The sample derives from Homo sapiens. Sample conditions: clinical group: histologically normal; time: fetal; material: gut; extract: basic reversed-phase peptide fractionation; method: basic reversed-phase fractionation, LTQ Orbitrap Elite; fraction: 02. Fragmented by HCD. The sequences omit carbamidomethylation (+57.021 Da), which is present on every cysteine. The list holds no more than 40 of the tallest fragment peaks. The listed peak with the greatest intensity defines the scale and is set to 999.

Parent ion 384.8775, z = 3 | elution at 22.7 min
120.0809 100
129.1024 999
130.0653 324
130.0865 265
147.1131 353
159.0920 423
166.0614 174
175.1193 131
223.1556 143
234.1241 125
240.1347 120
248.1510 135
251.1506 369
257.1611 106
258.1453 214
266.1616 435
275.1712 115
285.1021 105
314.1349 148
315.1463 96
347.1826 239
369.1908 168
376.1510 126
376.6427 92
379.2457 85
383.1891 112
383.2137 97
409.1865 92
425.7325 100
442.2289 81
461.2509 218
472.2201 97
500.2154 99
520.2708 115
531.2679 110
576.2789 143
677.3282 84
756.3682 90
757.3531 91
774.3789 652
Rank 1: LHKPTDWQK, near certain
Modifications: none
Precursor mass error: +1.7 ppm
Explained intensity: 72%
Bonds covered: 8 of 8
Organism: Homo sapiens
Precursor neutral mass: 1151.611 Da
Order taken from the database: none
Identified fragments:
120.0809 100 ?
129.1024 999 y1-H2O
130.0653 324 ?
130.0865 265 y1-NH3
147.1131 353 y1
159.0920 423 Imm-W
166.0614 174 ?
175.1193 131 ?
223.1556 143 a2
234.1241 125 ?
240.1347 120 ?
248.1510 135 ?
251.1506 369 b2
257.1611 106 y2-H2O
258.1453 214 y2-NH3
266.1616 435 internal HK
275.1712 115 y2
285.1021 105 ?
314.1349 148 internal PTD
315.1463 96 internal WQ
347.1826 239 y8+++
369.1908 168 ?
376.1510 126 ?
376.6427 92 ?
379.2457 85 b3
383.1891 112 ?
383.2137 97 ?
409.1865 92 ?
425.7325 100 ?
442.2289 81 internal KPTD
461.2509 218 y3
472.2201 97 ?
500.2154 99 internal PTDW
520.2708 115 y8++
531.2679 110 ?
576.2789 143 y4
677.3282 84 y5
756.3682 90 y6-H2O
757.3531 91 y6-NH3
774.3789 652 y6